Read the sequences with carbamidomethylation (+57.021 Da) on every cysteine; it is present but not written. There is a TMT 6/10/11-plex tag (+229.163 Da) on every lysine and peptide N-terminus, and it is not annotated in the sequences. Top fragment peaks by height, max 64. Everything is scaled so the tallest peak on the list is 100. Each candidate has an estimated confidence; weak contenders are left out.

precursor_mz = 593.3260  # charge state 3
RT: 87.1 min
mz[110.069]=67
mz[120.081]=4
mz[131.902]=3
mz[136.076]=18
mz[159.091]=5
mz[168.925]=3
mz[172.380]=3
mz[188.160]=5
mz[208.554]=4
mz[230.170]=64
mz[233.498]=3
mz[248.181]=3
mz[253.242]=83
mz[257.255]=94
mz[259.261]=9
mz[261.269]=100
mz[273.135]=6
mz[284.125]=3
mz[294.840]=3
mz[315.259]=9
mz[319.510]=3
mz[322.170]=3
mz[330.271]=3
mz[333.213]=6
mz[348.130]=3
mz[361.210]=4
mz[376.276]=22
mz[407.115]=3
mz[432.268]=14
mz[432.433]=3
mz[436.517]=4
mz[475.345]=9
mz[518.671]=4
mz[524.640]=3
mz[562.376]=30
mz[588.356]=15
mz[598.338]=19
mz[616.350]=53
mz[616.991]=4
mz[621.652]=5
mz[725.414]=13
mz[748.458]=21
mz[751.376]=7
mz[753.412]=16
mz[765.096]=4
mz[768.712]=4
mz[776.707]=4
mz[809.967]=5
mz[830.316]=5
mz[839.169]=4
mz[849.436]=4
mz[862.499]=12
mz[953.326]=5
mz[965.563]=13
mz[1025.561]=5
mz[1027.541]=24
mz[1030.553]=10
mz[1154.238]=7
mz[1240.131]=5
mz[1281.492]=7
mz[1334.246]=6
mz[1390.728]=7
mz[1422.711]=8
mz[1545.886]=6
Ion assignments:
mz,ion
376.276,y1 +K
475.345,y2 +V
562.376,y3 +S
748.458,y4 +W
862.499,y5 +N
1025.561,y6 +Y
432.268,b2 +TT
616.350,b4 +PS
753.412,b5 +H
598.338,b4-H2O
588.356,a4
725.414,a5
110.069,imm H
136.076,imm Y
159.091,imm W
230.170,tag ion
Interpretation: TTPSHYNWSVK
Probability correct: 99%
Mods: only the fixed ones
Theoretical neutral mass: 1776.9565 Da
Error: -0.2 ppm
Backbone bonds with an ion: 8 of 10
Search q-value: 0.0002
Protein: Large subunit ribosomal protein L37e (MGAL_10B070291, A0A8B6BGD5)
Residues: 38-48
Protein's organism: Mytilus galloprovincialis
Order not shown by the fragments: T1-T2, P3-S4

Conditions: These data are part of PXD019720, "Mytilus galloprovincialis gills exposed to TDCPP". Organism(s): Mytilus galloprovincialis. Sample details: run type: fraction series; material: gills; mixed conditions: control, solvent control (acetone) and TDCPP 10 µg/L at 7 and 28 days; extract: high pH reversed-phase peptide fraction; fraction: fraction 7. Proteolysis was carried out with trypsin. The instrument used was LTQ Orbitrap Elite.